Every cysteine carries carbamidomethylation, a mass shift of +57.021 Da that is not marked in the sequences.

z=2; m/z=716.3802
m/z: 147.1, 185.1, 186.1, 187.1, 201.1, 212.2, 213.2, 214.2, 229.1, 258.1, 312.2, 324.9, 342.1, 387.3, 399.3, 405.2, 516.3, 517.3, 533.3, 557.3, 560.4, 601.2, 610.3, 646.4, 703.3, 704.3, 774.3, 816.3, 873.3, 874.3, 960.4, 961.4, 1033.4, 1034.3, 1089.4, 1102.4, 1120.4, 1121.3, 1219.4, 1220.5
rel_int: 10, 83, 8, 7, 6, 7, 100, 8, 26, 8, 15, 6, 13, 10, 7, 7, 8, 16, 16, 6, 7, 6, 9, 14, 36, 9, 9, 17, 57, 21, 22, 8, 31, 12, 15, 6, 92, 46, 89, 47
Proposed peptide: IVVSCGLGIQEEK (confident)
Monoisotopic mass: 1430.7439 Da | Mass error: +1.3 ppm | Matched intensity: 84% | Cleavages seen: 10 of 12 | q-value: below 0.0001 | Neutral mass: 1430.746 Da | Residues the ladder does not order: I1-V2
What each peak is:
m/z 147.1: y_1
m/z 185.1: a_2
m/z 213.2: b_2
m/z 258.1: y_2-H2O
m/z 312.2: b_3
m/z 387.3: y_3-H2O
m/z 399.3: b_4
m/z 405.2: y_3
m/z 516.3: y_4-NH3
m/z 517.3: y_9^2+
m/z 533.3: y_4
m/z 601.2: y_11-H2O^2+
m/z 610.3: y_11^2+
m/z 646.4: y_5
m/z 703.3: y_6
m/z 704.3: y_6 isotope
m/z 816.3: y_7
m/z 873.3: y_8
m/z 874.3: y_8 isotope
m/z 1033.4: y_9
m/z 1034.3: y_9 isotope
m/z 1102.4: y_10-H2O
m/z 1120.4: y_10
m/z 1121.3: y_10 isotope
m/z 1219.4: y_11
m/z 1220.5: y_11 isotope

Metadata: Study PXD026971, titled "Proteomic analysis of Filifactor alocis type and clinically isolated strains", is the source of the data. organism=Filifactor alocis. Conditions of this sample: material: cells; medium: fastidious anaerobe agar; time: 3 days; extract: tryptic digest (PreOmics iST). Protease used: trypsin. Spectra from Orbitrap Fusion, fragmentation method HCD. Fragment masses are of low resolution, good to about 0.5 m/z.